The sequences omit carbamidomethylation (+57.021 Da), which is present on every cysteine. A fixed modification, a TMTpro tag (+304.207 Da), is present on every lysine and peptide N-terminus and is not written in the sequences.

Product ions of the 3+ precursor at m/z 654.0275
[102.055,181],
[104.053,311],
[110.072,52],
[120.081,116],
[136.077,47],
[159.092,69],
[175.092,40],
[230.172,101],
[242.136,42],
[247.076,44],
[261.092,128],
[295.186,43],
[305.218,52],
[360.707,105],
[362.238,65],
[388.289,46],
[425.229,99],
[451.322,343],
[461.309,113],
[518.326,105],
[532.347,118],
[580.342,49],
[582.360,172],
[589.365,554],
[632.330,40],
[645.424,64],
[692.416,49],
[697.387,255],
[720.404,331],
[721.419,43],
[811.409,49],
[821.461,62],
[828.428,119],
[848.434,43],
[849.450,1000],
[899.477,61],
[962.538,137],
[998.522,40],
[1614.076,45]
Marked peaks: 451.322 -> y(1)+ | 582.360 -> y(2)+ | 697.387 -> y(3)+ | 828.428 -> y(4)+ | 899.477 -> y(5)+ | 998.522 -> y(6)+ | 362.238 -> b(1)+ | 461.309 -> b(2)+ | 518.326 -> b(3)+ | 589.365 -> b(4)+ | 720.404 -> b(5)+ | 849.450 -> b(6)+ | 962.538 -> b(7)+ | 811.409 -> y(4)-NH3+ | 692.416 -> a(5)+ | 247.076 -> internal-MD | 261.092 -> internal-ME | 102.055 -> immonium E | 104.053 -> immonium M | 305.218 -> cleaved tag
Best match: GVGAMEIVAMDMK
How sure: near certain
Mods: only the fixed ones
Monoisotopic mass: 1959.0489 Da
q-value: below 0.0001
Order not shown by the fragments: none

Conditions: The sample material stems from Mus musculus. The sample: material: medial prefrontal cortex. Proteolytic enzyme: trypsin. These spectra were measured on Orbitrap Fusion Lumos.